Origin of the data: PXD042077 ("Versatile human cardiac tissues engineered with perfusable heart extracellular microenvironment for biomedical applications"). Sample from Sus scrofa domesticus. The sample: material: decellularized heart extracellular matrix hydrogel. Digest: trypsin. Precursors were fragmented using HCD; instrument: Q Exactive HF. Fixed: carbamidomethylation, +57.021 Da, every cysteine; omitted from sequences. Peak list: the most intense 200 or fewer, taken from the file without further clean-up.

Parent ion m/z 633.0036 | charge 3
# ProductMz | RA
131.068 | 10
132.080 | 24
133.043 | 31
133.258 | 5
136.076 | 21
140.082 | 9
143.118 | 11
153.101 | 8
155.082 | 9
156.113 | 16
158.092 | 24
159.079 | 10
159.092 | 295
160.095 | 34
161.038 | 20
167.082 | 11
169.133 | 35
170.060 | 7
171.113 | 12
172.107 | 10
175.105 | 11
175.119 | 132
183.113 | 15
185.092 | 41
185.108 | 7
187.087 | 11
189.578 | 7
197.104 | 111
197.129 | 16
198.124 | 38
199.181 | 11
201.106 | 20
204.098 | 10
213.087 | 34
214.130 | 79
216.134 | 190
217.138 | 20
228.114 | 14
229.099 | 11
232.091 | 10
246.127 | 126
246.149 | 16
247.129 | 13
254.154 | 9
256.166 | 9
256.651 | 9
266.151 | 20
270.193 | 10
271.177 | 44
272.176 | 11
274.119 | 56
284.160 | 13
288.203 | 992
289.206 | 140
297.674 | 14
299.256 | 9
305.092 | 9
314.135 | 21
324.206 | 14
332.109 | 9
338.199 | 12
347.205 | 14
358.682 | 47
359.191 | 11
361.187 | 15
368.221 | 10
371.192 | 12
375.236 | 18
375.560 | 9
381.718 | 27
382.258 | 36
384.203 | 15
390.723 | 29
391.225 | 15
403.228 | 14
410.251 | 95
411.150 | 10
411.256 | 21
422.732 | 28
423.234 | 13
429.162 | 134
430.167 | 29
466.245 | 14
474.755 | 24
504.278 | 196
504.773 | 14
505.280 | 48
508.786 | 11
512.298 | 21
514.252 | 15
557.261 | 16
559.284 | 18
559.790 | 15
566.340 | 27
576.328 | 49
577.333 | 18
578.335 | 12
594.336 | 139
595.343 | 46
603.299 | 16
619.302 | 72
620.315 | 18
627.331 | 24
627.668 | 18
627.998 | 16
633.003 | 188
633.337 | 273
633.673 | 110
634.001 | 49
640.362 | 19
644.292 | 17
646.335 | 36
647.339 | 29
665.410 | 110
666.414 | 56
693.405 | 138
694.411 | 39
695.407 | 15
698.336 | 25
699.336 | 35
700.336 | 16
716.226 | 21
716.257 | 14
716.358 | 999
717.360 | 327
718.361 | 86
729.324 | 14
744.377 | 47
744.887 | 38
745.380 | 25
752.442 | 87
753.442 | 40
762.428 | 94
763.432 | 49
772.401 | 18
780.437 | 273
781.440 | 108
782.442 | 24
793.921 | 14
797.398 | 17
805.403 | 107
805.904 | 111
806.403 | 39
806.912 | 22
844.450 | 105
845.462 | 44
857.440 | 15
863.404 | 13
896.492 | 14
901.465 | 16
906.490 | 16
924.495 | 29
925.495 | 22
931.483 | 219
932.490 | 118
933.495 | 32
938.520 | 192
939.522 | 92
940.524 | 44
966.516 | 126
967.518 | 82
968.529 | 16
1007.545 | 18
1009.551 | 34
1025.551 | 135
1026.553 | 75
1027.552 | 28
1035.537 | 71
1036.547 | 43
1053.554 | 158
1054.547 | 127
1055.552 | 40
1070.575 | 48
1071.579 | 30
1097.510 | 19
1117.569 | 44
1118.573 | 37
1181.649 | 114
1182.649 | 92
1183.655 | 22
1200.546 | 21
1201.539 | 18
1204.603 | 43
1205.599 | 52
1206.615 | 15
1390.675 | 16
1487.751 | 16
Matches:
1) GRPVPSVSWSKPDTDLR - almost certain, 99%
Modified residues: none
Formula: C83H133N25O26
Calculated mass: 1895.9854 Da
Mass error: +1.9 ppm
Matched intensity: 85%
Cleavages seen: 15 of 16
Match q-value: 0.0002
Neutral mass: 1895.989 Da
Residues the ladder does not order: G1-R2
Matched peaks:
y1-NH3: 158.09
Imm-W: 159.09
Imm-W isotope: 160.10
int PS-H2O: 167.08
int PV-CO: 169.13
y1: 175.12
int PS: 185.09
b2-NH3: 197.10
int PV: 197.13
int SK-H2O: 198.12
int PD: 213.09
b2: 214.13
int SK: 216.13
int SK isotope: 217.14
b5 2+: 254.15
int VPS-H2O: 266.15
y2-H2O: 270.19
y2-NH3: 271.18
int SW: 274.12
int VPS: 284.16
y2: 288.20
y2 isotope: 289.21
b6 2+: 297.67
int PDT: 314.14
int DTD: 332.11
b7-H2O 2+: 338.20
b7 2+: 347.21
y6 2+: 358.68
int PSVS: 371.19
b8-H2O 2+: 381.72
a4: 382.26
b8 2+: 390.72
b8 2+ isotope: 391.23
y3: 403.23
b4: 410.25
b4 isotope: 411.26
y7 2+: 422.73
y7 2+ isotope: 423.23
int PDTD: 429.16
int PDTD isotope: 430.17
y8 2+: 466.25
b9-H2O 2+: 474.76
y4: 504.28
y4 isotope: 505.28
y9 2+: 559.28
y9 2+ isotope: 559.79
a6: 566.34
b6-H2O: 576.33
b6-H2O isotope: 577.33
b6-H2O 2nd isotope: 578.34
b6: 594.34
b6 isotope: 595.34
y5: 619.30
p-NH3 3+: 627.33
p-NH3 3+ isotope: 627.67
p-NH3 3+ 2nd isotope: 628.00
p 3+: 633.00
p 3+ isotope: 633.34
p 3+ 2nd isotope: 633.67
a7: 665.41
a7 isotope: 666.41
b7: 693.41
b7 isotope: 694.41
y6-NH3: 699.34
y6-NH3 isotope: 700.34
y6: 716.36
y6 isotope: 717.36
y6 2nd isotope: 718.36
y13 2+: 744.38
a8: 752.44
a8 isotope: 753.44
b8-H2O: 762.43
b8-H2O isotope: 763.43
b8: 780.44
b8 isotope: 781.44
b8 2nd isotope: 782.44
y14 2+: 793.92
b15 2+: 805.40
b15 2+ isotope: 805.90
b15 2+ 2nd isotope: 806.40
b15 2+ 3rd isotope: 806.91
y7: 844.45
y8: 931.48
y8 isotope: 932.49
y8 2nd isotope: 933.50
a9: 938.52
a9 isotope: 939.52
a9 2nd isotope: 940.52
b9: 966.52
b9 isotope: 967.52
b9 2nd isotope: 968.53
a10: 1025.55
a10 isotope: 1026.55
a10 2nd isotope: 1027.55
b10-H2O: 1035.54
b10-H2O isotope: 1036.55
b10: 1053.55
y9: 1117.57
y9 isotope: 1118.57
b11: 1181.65
b11 isotope: 1182.65
b11 2nd isotope: 1183.66
y10: 1204.60
y10 isotope: 1205.60
y13: 1487.75